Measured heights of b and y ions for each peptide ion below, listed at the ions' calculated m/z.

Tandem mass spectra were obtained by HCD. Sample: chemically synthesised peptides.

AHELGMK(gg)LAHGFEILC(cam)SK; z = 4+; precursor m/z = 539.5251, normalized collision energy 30
	147.113(13) [y1]
	209.103(74) [b2]
	234.145(28) [y2]
	254.133(8) [y4++]
	254.629(2) [b5++]
	310.675(6) [y5++]
	338.146(44) [b3]
	394.175(67) [y3]
	401.541(3) [b10+++]
	420.549(3) [b11+++]
	441.219(17) [b7++]
	451.230(19) [b4]
	497.761(3) [b8++]
	506.270(13) [y12+++]
	507.260(100) [y4]
	508.251(65) [b5]
	512.586(8) [b13+++]
	533.279(2) [b9++]
	545.771(45) [y9++]
	549.950(12) [y13+++]
	550.280(11) [b14+++]
	568.957(4) [y14+++]
	581.290(27) [y10++]
	601.809(7) [b10++]
	606.652(2) [y15+++]
	620.344(46) [y5]
	630.319(7) [b11++]
	637.832(68) [y11++]
	639.292(33) [b6]
	695.352(11) [y17+++]
	703.854(10) [b12++]
	749.386(33) [y6]
	758.901(38) [y12++]
	768.375(49) [b13++]
	824.421(9) [y13++]
	824.917(21) [b14++]
	852.932(13) [y14++]
	881.459(6) [b15++]
	896.455(10) [y7]
	953.476(27) [y8]
	994.514(3) [b8]
	1090.535(4) [y9]
	1161.572(2) [y10]

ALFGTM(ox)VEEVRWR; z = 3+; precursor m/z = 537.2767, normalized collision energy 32
	175.119(10) [y1]
	185.128(26) [b2]
	308.688(7) [y4++]
	332.197(1) [b3]
	361.198(2) [y2]
	373.209(4) [y5++]
	437.730(2) [y6++]
	487.264(6) [y7++]
	560.782(10) [y8++]
	611.306(15) [y9++]
	616.368(4) [y4]
	639.817(73) [y10++]
	713.351(100) [y11++]
	718.356(1) [b12++]
	745.410(1) [y5]
	769.893(2) [y12++]

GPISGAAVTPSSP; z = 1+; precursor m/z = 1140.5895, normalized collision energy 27
	203.103(2) [y2]
	268.166(1) [b3]
	355.198(4) [b4]
	387.187(18) [y4]
	483.256(3) [b6]
	554.293(4) [b7]
	653.362(5) [b8]
	754.409(100) [b9]
	851.462(3) [b10]
	938.494(3) [b11]
	1025.526(10) [b12]

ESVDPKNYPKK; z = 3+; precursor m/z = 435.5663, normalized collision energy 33
	147.113(17) [y1]
	186.634(1) [y3++]
	217.082(5) [b2]
	275.208(7) [y2]
	372.261(35) [y3]
	389.235(9) [y6++]
	431.177(2) [b4]
	437.761(100) [y7++]
	495.274(6) [y8++]
	535.324(11) [y4]
	544.809(3) [y9++]
	588.325(3) [y10++]
	649.367(29) [y5]
	777.462(19) [y6]
	874.515(8) [y7]

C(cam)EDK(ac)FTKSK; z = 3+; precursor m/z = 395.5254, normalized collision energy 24
	147.113(7) [y1]
	181.624(1) [y3++]
	232.147(6) [y4++]
	234.145(19) [y2]
	288.110(2) [b4++]
	290.081(15) [b2]
	305.682(14) [y5++]
	362.240(13) [y3]
	390.734(43) [y6++]
	405.107(13) [b3]
	412.168(2) [b6++]
	448.248(100) [y7++]
	463.287(37) [y4]
	476.216(1) [b7++]
	512.769(37) [y8++]
	519.732(6) [b8++]
	575.213(17) [b4]
	610.356(27) [y5]
	722.281(3) [b5]
	780.461(2) [y6]
	823.329(2) [b6]

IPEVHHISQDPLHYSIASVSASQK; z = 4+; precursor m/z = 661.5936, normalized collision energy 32
	147.113(17) [y1]
	211.144(15) [b2]
	260.640(3) [y5++]
	275.171(10) [y2]
	340.187(4) [b3]
	357.190(21) [b6++]
	362.203(26) [y3]
	413.732(4) [b7++]
	433.241(19) [y4]
	439.255(3) [b4]
	457.248(3) [b8++]
	501.928(8) [b13+++]
	520.273(78) [y5]
	521.277(18) [b9++]
	556.283(7) [b14+++]
	576.314(12) [b5]
	578.791(17) [b10++]
	585.293(19) [b15+++]
	619.341(21) [y6]
	627.317(25) [b11++]
	639.328(38) [y12++]
	644.334(7) [y18+++]
	646.667(3) [b17+++]
	683.859(6) [b12++]
	690.020(7) [y19+++]
	706.373(57) [y7]
	713.373(31) [b6]
	735.706(10) [y20+++]
	744.396(53) [y14++]
	752.389(7) [b13++]
	761.390(4) [b21+++]
	768.729(6) [y21+++]
	777.410(68) [y8]
	801.910(4) [y15++]
	833.920(3) [b14++]
	844.094(100) [y23+++]
	865.939(6) [y16++]
	877.436(15) [b15++]
	890.494(22) [y9]
	909.455(47) [y17++]
	933.979(4) [b16++]
	965.997(21) [y18++]
	969.497(4) [b17++]
	977.526(53) [y10]
	1034.526(21) [y19++]
	1062.547(3) [b19++]
	1103.056(3) [y20++]
	1140.589(42) [y11]
	1141.582(25) [b21++]
	1156.575(8) [b10]
	1253.627(14) [b11]
	1277.648(6) [y12]
	1366.711(3) [b12]
	1487.785(4) [y14]